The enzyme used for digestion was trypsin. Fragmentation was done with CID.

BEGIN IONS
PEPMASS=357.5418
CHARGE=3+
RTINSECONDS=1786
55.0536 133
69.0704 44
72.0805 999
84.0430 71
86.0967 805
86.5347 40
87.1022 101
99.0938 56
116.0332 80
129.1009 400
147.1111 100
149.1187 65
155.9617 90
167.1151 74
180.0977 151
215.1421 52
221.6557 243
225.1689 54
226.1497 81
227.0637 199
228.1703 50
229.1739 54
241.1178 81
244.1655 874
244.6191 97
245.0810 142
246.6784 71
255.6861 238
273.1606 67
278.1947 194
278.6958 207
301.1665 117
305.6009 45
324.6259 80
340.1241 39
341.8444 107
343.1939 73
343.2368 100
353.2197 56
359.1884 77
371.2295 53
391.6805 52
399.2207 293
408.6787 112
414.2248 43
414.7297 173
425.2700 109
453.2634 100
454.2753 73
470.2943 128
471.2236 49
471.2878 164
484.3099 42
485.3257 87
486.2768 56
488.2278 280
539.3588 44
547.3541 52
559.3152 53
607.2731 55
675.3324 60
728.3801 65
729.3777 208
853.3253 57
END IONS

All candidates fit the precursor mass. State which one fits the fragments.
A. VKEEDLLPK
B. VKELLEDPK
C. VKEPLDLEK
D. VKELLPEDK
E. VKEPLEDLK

Option B.

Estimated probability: 99%
Assignments: immonium V = 72.08, immonium E-H2O = 84.04, immonium L/I = 86.10, y(1)-H2O+ = 129.10, y(1)+ = 147.11, y(3)++ = 180.10, b(2)+ = 228.17, y(2)+ = 244.17, y(4)++ = 244.62, y(5)++ = 301.17, y(3)+ = 359.19, b(7)++ = 414.22, b(4)-NH3+ = 453.26, b(4)+ = 470.29, internal KELL = 484.31, y(8)++ = 486.28, y(4)+ = 488.23